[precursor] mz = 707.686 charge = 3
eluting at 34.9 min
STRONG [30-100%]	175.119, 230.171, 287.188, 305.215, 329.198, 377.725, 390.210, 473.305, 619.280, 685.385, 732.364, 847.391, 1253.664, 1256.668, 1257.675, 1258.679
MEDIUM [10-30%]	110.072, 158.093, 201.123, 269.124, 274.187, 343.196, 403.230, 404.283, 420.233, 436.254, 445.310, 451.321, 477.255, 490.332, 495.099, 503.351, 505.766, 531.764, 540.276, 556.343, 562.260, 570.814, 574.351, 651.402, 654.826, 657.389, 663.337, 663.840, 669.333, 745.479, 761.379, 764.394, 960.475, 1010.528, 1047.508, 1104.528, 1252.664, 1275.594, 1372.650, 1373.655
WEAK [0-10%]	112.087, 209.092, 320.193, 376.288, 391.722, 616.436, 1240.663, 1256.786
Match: (+304.21)-PAM(+15.99)EPGNGSLDLGGDSAGR
Estimated confidence: very likely, 90%
Modified residues: a TMTpro tag on the N-terminus and oxidation on M3; Calculated mass: 2120.0129 Da; Intensity explained: 44%; Bonds covered: 12 of 18; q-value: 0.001; Organism: Homo sapiens; Observed mass: 2120.036 Da
Annotation: 112.087 Imm-R-NH3, 158.093 y1-NH3, 175.119 y1, 269.124 int(PGN), 305.215 intact tag, 390.210 y4, 445.310 a2, 473.305 b2, 556.343 b3-CH4SO, 562.260 y6, 619.280 y7, 685.385 b4-CH4SO, 732.364 y8, 847.391 y9, 960.475 y10, 1010.528 b8-CH4SO, 1047.508 y11, 1104.528 y12, 1275.594 y14, 1372.650 y15, 1373.655 y15 iso1

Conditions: The protease here was trypsin. The fragmentation method was HCD.